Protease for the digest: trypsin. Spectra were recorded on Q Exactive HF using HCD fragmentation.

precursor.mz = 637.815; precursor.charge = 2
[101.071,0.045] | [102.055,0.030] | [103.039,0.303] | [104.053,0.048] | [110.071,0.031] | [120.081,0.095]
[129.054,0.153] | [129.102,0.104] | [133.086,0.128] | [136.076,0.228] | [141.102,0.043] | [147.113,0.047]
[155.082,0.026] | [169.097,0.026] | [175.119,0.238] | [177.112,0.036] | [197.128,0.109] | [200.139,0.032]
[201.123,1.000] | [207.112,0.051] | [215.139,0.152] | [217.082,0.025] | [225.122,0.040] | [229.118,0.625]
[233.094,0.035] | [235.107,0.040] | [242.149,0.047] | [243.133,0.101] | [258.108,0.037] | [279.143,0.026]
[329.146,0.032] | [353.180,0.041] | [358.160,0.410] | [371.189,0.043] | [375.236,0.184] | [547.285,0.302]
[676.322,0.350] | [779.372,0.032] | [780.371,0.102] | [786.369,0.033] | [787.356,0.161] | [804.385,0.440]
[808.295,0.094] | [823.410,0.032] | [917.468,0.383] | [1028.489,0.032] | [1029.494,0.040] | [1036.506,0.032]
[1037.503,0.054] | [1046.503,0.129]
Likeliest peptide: DLELQEGDSLR (almost certain, 99%)
Modified residues: none | Theoretical neutral mass: 1273.6150 Da | Share of listed intensity explained: 70% | Bonds covered: 7 of 10 | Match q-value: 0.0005 | Stretches of unproven order: D1-L2, G7-D8, S9-L10
Fragment matches: 101.071 [immonium Q]; 102.055 [immonium E]; 175.119 [y1]; 201.123 [a2]; 215.139 [int(LE-CO)]; 225.122 [int(LE-H2O)]; 229.118 [b2]; 242.149 [int(LQ)]; 243.133 [int(LE)]; 258.108 [int(QE)]; 358.160 [b3]; 375.236 [y3]; 547.285 [y5]; 676.322 [y6]; 786.369 [y7-H2O]; 787.356 [y7-NH3]; 804.385 [y7]; 917.468 [y8]; 1028.489 [y9-H2O]; 1029.494 [y9-NH3]; 1046.503 [y9]